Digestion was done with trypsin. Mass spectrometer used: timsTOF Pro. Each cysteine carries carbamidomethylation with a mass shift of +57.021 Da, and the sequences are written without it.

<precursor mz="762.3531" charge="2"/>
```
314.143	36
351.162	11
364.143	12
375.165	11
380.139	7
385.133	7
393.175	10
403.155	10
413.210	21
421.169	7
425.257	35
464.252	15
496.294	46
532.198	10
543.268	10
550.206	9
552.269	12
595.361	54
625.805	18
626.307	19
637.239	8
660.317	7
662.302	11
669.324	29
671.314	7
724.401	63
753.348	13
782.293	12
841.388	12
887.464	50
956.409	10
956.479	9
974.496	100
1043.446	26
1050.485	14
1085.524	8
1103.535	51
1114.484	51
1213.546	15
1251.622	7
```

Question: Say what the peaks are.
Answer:
- 364.143: int(ESF)
- 380.139: int(ESY)
- 393.175: a4
- 403.155: b4-H2O
- 421.169: b4
- 425.257: y3
- 496.294: y4
- 532.198: b5-H2O
- 543.268: y9-H2O^2+
- 550.206: b5
- 552.269: y9^2+
- 595.361: y5
- 625.805: y10^2+
- 626.307: y10^2+ 13C
- 637.239: b6
- 660.317: y11-H2O^2+
- 669.324: y11^2+
- 724.401: y6
- 753.348: precursor-H2O^2+
- 782.293: b7-H2O
- 887.464: y7
- 956.479: y8-H2O
- 974.496: y8
- 1085.524: y9-H2O
- 1103.535: y9

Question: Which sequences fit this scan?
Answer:
#1 GESFESYEVAHLR (99%)

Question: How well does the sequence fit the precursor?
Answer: -8.9 ppm, based on a calculated m/z of 762.3599.

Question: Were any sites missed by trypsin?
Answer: Count: 0.

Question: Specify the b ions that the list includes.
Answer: b4, b5 and b6.

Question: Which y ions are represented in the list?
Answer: y3, y4, y5, y6, y7, y8, y9, y10 and y11.